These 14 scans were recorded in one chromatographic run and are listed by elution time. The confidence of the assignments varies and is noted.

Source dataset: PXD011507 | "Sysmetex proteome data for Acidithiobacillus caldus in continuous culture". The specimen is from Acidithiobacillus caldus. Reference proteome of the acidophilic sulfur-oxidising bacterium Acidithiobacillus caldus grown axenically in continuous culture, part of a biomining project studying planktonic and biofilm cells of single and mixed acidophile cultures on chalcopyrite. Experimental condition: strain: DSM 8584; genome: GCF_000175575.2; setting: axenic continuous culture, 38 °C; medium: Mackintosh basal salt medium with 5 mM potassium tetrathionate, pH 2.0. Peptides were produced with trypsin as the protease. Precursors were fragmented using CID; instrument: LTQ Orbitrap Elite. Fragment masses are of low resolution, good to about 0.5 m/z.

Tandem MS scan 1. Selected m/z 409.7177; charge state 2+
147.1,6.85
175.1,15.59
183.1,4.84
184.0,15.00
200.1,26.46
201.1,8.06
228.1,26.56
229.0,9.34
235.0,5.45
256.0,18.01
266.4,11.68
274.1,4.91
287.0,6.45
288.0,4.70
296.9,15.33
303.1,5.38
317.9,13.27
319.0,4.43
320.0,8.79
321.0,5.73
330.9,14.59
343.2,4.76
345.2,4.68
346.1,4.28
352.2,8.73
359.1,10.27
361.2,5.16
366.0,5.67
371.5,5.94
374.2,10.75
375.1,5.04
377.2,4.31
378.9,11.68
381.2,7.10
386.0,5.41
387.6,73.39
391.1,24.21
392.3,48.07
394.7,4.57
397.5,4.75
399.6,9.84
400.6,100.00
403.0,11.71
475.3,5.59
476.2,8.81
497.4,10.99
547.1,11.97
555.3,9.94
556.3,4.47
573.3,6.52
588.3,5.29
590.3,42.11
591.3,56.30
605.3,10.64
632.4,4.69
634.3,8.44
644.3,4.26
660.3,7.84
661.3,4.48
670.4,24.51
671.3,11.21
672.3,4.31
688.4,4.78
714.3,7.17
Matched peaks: no assignments
Peptide call: not identified

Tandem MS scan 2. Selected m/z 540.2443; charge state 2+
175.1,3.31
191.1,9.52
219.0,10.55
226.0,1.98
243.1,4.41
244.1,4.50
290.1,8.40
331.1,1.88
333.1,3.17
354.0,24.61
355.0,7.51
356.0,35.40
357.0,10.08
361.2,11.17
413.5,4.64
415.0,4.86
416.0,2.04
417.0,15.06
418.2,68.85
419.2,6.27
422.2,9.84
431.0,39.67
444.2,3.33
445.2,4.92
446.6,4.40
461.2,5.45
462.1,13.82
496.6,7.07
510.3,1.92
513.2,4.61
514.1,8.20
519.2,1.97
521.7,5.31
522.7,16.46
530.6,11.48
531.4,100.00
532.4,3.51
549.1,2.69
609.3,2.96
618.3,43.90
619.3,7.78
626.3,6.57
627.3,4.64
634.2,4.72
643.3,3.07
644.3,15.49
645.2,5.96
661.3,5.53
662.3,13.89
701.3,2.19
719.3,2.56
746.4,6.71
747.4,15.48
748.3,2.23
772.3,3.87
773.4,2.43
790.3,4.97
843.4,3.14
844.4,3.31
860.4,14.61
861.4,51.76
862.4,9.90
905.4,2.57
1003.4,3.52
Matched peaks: no assignments
Peptide call: none found

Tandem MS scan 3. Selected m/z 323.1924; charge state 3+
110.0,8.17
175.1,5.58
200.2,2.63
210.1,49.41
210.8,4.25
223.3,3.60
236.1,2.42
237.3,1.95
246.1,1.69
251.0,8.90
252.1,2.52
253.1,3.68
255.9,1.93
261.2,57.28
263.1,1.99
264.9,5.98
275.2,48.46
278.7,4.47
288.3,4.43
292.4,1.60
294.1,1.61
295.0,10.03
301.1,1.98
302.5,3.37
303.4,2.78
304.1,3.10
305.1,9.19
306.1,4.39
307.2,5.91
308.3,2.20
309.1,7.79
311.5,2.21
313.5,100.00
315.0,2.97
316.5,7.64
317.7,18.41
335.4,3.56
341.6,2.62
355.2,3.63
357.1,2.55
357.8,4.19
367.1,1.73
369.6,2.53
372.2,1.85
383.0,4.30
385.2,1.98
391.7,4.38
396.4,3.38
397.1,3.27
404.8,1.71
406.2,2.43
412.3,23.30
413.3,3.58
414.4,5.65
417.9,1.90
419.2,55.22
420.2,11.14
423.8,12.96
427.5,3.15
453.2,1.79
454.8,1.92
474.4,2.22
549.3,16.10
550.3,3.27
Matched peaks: y1 175.1, y3 419.2, y3²⁺ 210.1, b3 355.2, b4 412.3, b5 549.3, b5²⁺ 275.2, y2-NH3 305.1, imm. H 110.0, b4 isotope 413.3, y3 isotope 420.2, b5 isotope 550.3
Peptide call: RVVGHPFR
Reliability: 0.95
Precursor error: +4.3 ppm
Intensity explained: 40%
Residues whose order the peaks leave open: R1-V3, P6-F7

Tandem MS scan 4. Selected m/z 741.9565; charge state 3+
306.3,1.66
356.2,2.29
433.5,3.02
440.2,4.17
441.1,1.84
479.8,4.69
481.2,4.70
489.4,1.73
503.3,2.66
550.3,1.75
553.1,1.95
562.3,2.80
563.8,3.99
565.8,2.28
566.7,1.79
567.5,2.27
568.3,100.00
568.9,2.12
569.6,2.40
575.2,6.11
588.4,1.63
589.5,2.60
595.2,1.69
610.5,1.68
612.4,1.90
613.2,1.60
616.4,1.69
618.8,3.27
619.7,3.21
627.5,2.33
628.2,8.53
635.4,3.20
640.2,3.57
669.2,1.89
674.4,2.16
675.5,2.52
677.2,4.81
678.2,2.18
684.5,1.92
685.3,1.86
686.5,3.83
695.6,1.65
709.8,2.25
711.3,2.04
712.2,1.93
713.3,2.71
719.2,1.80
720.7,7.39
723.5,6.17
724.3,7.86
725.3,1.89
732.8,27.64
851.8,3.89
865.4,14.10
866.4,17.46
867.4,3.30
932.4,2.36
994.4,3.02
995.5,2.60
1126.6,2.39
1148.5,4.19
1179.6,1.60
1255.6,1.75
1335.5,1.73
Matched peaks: no assignments
Peptide call: no reliable match

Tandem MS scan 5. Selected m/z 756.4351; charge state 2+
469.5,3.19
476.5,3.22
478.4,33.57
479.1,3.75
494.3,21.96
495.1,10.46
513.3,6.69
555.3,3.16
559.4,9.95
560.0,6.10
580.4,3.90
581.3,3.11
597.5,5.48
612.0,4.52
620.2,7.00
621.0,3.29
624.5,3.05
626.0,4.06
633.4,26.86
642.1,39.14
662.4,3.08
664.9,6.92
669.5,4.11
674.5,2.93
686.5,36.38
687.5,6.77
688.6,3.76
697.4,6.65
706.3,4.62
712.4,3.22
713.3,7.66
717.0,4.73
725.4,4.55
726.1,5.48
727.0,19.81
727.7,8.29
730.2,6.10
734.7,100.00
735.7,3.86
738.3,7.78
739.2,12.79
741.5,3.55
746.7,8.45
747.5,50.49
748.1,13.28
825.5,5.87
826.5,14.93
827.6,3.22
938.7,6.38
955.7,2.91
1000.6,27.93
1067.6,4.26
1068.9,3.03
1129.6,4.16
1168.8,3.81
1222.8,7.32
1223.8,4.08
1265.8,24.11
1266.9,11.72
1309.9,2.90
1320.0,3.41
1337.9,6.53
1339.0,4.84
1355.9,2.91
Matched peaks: y4 476.5, y6 686.5, y8 955.7, y8²⁺ 478.4, y11²⁺ 642.1, b7 826.5, b12 1337.9, y7-NH3 825.5, y8-NH3 938.7, y9-NH3 1067.6, y11-NH3 1265.8, parent-H2O²⁺ 747.5, y6 isotope 687.5, b7 isotope 827.6, y11-NH3 isotope 1266.9, b12 isotope 1339.0
Peptide call: TQPTELRPLTISR
Reliability: 0.90
Precursor error: +5.9 ppm
Intensity explained: 37%
Residues whose order the peaks leave open: T1-Q2, P3-E5, L6-R7, P8-L9, T10-S12

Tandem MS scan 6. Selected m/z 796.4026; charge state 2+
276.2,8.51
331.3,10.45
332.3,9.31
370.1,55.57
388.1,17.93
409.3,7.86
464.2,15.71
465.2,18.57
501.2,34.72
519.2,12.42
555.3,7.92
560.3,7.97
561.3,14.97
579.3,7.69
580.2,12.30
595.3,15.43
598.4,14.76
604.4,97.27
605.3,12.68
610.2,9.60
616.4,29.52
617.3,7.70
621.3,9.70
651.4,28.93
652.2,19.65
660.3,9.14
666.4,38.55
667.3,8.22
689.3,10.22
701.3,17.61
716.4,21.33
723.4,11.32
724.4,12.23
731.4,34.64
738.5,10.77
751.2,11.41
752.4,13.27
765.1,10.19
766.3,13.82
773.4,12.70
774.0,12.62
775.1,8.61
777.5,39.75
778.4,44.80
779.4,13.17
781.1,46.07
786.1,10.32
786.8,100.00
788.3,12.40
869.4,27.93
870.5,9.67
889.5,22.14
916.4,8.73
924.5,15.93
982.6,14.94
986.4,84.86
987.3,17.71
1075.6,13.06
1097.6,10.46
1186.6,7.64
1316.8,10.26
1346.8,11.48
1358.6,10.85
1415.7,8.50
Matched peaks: y5 598.4, y8 869.4, y9 982.6, y10 1097.6, y12²⁺ 666.4, y13²⁺ 731.4, b5 610.2, b6 723.4, b12 1358.6, y5-H2O 580.2, y8 isotope 870.5
Peptide call: MEYADIASLHQVSK
Reliability: 0.55

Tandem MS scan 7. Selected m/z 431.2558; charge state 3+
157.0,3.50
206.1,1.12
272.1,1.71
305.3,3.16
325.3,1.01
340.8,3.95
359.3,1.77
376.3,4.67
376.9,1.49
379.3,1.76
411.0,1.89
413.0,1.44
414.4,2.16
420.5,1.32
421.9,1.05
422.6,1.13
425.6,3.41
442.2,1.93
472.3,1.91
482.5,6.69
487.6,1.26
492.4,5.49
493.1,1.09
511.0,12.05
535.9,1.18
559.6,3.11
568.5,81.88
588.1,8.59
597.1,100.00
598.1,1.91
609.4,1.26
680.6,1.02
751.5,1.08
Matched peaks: no assignments
Peptide call: unassigned

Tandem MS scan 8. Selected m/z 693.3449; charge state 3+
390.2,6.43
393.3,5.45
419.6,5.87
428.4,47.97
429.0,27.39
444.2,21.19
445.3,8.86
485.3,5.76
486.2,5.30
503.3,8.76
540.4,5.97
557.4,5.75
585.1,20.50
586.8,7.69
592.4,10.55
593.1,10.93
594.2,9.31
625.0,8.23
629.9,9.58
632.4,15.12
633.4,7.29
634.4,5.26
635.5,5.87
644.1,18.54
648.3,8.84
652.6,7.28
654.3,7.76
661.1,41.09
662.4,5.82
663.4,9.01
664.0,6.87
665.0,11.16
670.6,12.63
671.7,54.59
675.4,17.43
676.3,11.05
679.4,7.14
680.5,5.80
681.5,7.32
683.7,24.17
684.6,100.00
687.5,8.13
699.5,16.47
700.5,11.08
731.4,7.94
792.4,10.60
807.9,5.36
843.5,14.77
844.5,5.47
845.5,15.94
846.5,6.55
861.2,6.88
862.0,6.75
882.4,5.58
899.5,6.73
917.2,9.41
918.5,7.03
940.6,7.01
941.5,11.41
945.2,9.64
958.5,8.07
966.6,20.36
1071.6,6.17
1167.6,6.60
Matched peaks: y3 393.3, y5 593.1, y7 792.4, b11²⁺ 644.1, b12²⁺ 679.4, b14²⁺ 807.9, b15²⁺ 843.5, b16²⁺ 917.2, b17²⁺ 966.6, parent-H2O³⁺ 687.5
Peptide call: FVRNPEEAEDVAQEAFVK
Reliability: 0.50

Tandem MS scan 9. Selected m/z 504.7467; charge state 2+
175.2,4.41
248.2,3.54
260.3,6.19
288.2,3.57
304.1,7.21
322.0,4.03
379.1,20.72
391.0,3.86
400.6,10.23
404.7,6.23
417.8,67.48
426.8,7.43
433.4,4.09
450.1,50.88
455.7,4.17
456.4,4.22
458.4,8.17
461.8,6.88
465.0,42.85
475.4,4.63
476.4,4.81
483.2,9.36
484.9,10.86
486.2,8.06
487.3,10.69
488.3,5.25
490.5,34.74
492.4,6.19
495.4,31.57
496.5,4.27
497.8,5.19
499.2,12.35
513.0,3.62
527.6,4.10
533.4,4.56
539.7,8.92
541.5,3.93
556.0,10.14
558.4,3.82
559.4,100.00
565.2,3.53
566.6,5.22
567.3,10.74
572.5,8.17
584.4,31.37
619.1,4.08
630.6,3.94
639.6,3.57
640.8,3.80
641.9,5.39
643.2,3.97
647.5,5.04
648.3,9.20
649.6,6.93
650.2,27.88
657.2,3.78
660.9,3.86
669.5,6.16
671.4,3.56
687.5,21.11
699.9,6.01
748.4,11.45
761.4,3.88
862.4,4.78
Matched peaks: no assignments
Peptide call: no reliable match

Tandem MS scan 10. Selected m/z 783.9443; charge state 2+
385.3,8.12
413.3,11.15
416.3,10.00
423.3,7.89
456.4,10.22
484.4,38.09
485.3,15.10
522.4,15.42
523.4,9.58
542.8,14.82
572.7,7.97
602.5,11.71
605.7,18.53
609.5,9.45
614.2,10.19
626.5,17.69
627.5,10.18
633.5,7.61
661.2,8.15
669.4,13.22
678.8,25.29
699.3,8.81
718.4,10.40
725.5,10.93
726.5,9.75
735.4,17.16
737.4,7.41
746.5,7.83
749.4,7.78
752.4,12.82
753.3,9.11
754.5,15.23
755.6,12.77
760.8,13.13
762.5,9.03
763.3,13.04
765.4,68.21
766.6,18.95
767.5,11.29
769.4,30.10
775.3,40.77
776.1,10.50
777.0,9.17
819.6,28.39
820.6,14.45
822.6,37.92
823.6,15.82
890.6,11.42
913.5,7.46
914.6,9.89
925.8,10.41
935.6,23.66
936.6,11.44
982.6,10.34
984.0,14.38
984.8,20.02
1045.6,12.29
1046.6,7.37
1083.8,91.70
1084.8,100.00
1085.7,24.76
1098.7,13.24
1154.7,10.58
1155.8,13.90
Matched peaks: no assignments
Peptide call: unidentified

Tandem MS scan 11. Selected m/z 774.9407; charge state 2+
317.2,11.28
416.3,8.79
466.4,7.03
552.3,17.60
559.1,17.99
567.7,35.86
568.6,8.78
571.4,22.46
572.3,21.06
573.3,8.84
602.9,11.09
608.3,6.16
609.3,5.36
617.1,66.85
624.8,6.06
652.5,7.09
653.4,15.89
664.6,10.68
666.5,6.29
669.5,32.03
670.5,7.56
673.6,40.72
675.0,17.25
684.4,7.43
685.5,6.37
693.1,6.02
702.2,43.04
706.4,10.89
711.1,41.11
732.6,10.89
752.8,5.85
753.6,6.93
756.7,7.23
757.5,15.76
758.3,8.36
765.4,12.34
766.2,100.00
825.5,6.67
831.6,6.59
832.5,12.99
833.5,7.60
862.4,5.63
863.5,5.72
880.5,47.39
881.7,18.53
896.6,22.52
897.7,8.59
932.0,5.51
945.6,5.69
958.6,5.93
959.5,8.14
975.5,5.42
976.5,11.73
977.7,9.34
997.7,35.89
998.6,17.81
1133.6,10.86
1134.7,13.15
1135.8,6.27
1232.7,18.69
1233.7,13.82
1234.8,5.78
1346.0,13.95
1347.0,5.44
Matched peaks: no assignments
Peptide call: unknown

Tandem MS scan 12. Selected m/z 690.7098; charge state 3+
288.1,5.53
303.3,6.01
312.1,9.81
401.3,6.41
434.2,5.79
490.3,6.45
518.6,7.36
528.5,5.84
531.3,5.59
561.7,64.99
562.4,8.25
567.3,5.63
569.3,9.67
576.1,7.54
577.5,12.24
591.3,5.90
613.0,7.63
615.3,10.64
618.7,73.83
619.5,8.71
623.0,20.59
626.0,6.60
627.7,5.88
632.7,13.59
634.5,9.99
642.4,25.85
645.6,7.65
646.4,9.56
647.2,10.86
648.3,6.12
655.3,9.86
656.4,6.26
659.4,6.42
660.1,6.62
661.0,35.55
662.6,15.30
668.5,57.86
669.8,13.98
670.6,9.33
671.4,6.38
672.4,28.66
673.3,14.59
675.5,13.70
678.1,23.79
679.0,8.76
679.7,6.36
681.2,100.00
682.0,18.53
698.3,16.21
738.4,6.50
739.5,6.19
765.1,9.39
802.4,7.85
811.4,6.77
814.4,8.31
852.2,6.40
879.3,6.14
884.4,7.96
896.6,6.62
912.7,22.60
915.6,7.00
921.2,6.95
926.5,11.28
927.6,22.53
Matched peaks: no assignments
Peptide call: no reliable match

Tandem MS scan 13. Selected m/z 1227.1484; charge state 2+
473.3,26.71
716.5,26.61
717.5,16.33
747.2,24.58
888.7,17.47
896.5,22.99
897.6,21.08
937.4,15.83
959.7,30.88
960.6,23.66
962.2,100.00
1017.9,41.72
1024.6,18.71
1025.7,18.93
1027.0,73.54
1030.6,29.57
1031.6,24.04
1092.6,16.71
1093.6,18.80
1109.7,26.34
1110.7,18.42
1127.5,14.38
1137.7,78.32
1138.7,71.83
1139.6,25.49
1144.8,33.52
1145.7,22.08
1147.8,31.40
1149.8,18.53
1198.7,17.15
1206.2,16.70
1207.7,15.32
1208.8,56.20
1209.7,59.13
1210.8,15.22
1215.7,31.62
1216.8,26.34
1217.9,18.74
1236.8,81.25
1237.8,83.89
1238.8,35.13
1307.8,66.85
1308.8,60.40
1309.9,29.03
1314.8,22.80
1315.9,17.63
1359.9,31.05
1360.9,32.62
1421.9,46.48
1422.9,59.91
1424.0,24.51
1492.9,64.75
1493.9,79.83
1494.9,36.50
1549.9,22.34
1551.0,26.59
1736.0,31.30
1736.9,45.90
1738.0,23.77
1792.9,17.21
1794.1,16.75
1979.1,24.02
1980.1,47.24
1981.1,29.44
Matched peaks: y10 1144.8, y11 1215.7, b8 1024.6, b9 1137.7, b12 1422.9, y11-NH3 1198.7, a9 1109.7, y11 isotope 1216.8, b12 isotope 1424.0
Peptide call: YWVLFDEALTALSDATTKPRR
Reliability: 0.75

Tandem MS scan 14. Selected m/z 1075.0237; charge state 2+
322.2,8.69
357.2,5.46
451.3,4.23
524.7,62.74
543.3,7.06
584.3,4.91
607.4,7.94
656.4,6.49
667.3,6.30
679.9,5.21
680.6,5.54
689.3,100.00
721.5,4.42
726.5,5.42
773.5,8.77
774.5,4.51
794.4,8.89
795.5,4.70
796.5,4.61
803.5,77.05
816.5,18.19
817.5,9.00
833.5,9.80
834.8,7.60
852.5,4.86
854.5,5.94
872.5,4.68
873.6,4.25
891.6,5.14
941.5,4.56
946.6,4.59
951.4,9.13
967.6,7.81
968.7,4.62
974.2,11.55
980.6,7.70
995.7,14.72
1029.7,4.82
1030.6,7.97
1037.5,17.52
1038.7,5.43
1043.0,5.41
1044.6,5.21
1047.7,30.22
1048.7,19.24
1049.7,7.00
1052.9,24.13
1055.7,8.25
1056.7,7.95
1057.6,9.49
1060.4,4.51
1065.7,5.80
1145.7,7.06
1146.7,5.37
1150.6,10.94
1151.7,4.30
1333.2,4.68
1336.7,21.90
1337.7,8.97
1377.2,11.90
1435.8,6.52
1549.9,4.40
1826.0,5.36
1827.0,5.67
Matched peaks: y6 721.5, y7 852.5, y8 980.6, y9 1037.5, y10 1150.6, y11 1336.7, y12 1435.8, b6-NH3 584.3, y9 isotope 1038.7, y11 isotope 1337.7
Peptide call: QGDTQALVWLGQMASQMER
Reliability: 0.90
Precursor error: +11.0 ppm
Intensity explained: 13%
Residues whose order the peaks leave open: Q1-L7, A14-R19